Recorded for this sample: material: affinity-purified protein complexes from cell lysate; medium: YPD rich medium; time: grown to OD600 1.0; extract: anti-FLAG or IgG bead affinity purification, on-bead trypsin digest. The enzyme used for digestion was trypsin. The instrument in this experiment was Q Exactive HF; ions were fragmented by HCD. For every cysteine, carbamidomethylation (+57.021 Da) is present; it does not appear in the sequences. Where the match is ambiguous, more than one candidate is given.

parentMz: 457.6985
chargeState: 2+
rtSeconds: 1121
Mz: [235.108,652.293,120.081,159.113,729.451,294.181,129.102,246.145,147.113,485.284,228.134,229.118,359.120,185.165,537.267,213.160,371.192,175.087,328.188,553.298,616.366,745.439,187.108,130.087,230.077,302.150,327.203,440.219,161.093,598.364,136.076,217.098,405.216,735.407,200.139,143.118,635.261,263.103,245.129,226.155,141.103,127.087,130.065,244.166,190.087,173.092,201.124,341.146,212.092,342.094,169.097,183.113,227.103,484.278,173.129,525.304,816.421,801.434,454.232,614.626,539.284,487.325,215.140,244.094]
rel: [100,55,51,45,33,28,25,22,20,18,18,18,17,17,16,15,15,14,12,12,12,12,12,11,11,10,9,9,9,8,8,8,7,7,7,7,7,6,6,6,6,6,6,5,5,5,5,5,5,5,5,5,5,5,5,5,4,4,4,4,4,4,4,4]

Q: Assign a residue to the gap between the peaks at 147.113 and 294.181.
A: A difference of 147.068 is observed; it matches phenylalanine (F), residue mass 147.068.

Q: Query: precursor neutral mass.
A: That works out to 913.382 Da: (m/z − 1.00728) × 2.

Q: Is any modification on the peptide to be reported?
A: No, nothing to report.

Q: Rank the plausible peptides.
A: {"DFDNEFK": "90%"}

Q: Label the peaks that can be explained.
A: 147.113 y1, 294.181 y2, 537.267 y4, 652.293 y5, 263.103 b2, 129.102 y1-H2O, 130.087 y1-NH3, 405.216 y3-H2O, 635.261 y5-NH3, 235.108 a2, 359.120 int. DNE, 120.081 immonium F

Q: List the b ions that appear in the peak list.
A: b2.